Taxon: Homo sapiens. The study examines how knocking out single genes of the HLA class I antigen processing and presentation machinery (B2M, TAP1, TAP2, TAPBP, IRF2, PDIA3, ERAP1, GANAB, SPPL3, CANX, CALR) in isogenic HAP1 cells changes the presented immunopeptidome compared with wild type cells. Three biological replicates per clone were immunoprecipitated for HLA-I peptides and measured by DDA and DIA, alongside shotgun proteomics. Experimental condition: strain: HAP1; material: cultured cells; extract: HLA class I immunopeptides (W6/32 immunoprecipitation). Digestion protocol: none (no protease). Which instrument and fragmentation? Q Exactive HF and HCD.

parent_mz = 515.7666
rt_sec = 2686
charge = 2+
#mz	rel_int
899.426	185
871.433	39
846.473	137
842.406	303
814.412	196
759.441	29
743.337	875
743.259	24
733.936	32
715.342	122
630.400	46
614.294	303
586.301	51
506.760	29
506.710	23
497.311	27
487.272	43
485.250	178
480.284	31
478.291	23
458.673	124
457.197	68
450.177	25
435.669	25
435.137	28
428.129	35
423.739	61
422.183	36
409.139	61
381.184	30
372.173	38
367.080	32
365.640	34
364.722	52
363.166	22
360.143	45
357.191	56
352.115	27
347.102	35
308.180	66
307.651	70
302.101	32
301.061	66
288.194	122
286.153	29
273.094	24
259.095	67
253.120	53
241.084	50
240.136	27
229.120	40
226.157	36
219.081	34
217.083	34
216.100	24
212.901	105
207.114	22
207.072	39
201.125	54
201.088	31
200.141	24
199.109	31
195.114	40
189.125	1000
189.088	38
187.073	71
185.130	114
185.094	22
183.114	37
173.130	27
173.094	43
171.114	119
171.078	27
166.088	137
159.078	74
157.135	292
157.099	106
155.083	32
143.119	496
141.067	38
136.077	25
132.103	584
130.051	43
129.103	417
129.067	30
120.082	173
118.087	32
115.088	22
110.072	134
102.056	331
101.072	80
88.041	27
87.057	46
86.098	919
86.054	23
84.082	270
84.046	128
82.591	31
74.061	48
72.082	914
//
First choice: REAQEEVGL - 0.99
Theoretical neutral mass: 1029.5091 Da
Error: +9.3 ppm
Bond coverage: 7 of 8
Protein: Peroxisomal coenzyme A diphosphatase NUDT7 (NUDT7, P0C024)
Location: 91-99
Species: Homo sapiens
Ion assignments: 189.125 = y_2, 86.098 = imm. L/I, 72.082 = imm. V, 743.337 = b_6, 132.103 = y_1, 129.103 = int. VG-CO, 102.056 = imm. E, 842.406 = b_7, 614.294 = b_5, 814.412 = a_7, 899.426 = b_8, 485.250 = b_4, 84.046 = imm. E-H2O, 715.342 = a_6, 288.194 = y_3, 171.114 = y_2-H2O, 157.099 = int. VG, 101.072 = imm. Q, 307.651 = b_5++, 259.095 = int. EE, 357.191 = b_3, 201.125 = int. EV-CO, 586.301 = a_5, 241.084 = int. EE-H2O, 173.094 = int. EA-CO, 229.120 = int. EV, 871.433 = a_8, 372.173 = b_6++, 201.088 = int. EA, 506.760 = precursor-H2O++, 286.153 = b_2, 363.166 = b_6-H2O++